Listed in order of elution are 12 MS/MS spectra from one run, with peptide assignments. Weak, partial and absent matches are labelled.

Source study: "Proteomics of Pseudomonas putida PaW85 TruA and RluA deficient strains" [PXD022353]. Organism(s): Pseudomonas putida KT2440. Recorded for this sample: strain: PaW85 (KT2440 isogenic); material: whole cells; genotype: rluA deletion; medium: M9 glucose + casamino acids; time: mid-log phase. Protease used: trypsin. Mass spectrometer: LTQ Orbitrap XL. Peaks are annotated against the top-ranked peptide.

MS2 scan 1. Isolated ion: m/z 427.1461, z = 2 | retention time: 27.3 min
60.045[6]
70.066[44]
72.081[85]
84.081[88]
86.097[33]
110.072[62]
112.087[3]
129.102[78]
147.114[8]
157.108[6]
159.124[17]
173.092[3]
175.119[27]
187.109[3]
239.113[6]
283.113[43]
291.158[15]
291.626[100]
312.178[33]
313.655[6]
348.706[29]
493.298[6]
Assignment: unassigned

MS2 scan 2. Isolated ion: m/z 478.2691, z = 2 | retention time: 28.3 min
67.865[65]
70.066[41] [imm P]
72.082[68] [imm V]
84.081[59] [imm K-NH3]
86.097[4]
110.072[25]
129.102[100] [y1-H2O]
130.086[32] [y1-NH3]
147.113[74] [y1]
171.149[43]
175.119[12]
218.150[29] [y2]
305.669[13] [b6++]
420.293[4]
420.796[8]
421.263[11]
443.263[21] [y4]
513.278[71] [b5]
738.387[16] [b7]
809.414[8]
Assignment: ARDAVPQAK
Probability: 90%

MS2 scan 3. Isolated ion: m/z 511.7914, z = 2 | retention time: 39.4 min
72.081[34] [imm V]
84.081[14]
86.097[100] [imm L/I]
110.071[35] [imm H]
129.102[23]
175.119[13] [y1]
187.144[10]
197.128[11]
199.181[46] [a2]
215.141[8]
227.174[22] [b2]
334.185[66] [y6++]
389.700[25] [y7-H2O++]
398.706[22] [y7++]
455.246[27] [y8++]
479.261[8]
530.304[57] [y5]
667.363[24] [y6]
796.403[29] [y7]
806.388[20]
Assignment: LLEHGAQVR
Probability: 90%

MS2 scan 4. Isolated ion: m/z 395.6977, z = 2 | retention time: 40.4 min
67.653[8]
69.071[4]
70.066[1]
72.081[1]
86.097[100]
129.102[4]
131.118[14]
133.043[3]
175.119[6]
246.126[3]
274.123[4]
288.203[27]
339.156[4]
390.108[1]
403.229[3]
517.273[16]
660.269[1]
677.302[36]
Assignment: none found

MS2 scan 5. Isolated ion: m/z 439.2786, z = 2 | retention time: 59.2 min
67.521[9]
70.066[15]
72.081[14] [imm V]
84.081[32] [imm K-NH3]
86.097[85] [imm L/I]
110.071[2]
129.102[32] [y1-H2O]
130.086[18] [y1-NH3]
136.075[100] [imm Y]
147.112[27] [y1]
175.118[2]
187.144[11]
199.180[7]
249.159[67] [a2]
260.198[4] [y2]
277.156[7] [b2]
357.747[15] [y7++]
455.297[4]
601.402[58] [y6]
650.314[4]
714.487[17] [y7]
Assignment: YLGKGVLK
Probability: 75%
Could also be: anything else (25%)

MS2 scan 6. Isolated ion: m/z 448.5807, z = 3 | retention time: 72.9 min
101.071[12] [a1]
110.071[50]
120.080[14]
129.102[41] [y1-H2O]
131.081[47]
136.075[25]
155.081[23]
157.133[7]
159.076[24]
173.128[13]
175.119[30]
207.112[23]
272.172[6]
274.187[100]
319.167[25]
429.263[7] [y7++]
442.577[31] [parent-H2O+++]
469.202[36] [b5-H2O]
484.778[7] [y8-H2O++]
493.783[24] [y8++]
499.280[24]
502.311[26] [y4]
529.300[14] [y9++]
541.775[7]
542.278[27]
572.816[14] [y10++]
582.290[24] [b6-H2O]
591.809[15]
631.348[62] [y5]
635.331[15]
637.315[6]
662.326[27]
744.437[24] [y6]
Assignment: QASAELLEQARK
Probability: 95%

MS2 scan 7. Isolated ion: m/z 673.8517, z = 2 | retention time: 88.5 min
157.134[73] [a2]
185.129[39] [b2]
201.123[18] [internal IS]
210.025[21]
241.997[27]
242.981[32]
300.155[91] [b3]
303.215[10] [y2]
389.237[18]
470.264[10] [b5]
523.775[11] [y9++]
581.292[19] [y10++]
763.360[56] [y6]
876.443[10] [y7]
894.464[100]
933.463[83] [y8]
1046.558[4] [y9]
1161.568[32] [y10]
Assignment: AIDIGISEEDRK at M+1
Probability: 90%

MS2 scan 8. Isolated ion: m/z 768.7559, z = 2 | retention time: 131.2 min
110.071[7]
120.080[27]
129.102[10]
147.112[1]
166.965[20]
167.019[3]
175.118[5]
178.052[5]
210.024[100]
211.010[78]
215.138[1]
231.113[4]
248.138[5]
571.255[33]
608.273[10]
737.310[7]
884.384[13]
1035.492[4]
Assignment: no peptide assigned

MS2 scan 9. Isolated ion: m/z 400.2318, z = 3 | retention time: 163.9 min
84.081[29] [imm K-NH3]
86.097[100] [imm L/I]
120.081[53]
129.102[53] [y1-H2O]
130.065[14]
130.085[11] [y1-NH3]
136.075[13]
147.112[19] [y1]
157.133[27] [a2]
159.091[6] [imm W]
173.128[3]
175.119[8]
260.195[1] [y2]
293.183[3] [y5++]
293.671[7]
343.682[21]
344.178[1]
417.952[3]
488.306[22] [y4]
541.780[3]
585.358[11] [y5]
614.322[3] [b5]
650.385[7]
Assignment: ALKDWPDLLK
Probability: 85%
Could also be: anything else (15%)

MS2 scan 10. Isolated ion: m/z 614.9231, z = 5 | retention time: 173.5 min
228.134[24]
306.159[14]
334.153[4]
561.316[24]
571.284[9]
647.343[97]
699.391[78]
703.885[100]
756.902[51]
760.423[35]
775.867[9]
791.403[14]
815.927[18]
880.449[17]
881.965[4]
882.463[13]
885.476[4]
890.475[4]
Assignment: not identified

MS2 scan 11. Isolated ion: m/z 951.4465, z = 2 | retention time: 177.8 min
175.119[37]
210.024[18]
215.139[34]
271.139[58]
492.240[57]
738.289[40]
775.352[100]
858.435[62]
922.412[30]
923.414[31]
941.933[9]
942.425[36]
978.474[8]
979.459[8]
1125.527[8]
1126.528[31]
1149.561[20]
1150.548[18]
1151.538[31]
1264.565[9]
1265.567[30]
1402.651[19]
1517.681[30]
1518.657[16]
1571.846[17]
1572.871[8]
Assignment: no reliable match

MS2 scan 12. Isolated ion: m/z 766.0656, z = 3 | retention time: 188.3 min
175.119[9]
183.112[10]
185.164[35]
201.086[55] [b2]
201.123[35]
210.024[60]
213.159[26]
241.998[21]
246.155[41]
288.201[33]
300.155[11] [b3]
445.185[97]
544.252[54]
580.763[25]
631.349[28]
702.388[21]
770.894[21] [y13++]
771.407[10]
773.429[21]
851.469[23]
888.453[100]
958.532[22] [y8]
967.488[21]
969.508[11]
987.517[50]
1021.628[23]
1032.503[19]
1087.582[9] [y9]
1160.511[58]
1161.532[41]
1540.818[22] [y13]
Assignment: EAVLQSQPENLEFLIVDHSK
Probability: 85%
Could also be: anything else (15%)